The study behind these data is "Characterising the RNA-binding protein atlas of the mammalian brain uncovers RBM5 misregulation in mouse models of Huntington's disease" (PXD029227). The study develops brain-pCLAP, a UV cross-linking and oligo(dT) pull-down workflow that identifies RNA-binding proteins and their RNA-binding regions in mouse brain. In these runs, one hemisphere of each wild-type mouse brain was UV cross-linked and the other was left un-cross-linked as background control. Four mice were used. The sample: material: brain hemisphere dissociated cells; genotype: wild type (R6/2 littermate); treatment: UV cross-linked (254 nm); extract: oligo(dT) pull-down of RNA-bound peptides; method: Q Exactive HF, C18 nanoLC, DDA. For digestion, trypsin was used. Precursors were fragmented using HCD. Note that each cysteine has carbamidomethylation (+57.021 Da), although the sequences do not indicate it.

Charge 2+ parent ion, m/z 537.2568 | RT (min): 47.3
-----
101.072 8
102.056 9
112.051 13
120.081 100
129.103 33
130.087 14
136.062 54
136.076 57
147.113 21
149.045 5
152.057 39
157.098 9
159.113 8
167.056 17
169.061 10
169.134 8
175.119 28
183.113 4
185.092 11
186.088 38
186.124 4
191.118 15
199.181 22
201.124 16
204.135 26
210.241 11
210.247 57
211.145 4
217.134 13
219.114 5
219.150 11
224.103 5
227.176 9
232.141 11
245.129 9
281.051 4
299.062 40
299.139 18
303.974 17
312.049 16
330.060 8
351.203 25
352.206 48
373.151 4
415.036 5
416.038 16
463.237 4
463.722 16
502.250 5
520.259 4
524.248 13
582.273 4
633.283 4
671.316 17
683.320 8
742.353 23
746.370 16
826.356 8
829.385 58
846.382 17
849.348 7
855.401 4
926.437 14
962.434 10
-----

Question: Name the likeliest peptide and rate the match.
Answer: FPSAFYEGR
Match probability: 99%

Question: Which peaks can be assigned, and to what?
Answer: 102.056: imm. E; 120.081: imm. F; 136.076: imm. Y; 175.119: y1; 217.134: a2; 232.141: y2; 245.129: b2; 463.722: y8++; 524.248: y4; 671.316: y5; 742.353: y6; 829.385: y7; 926.437: y8

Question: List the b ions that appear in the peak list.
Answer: b2.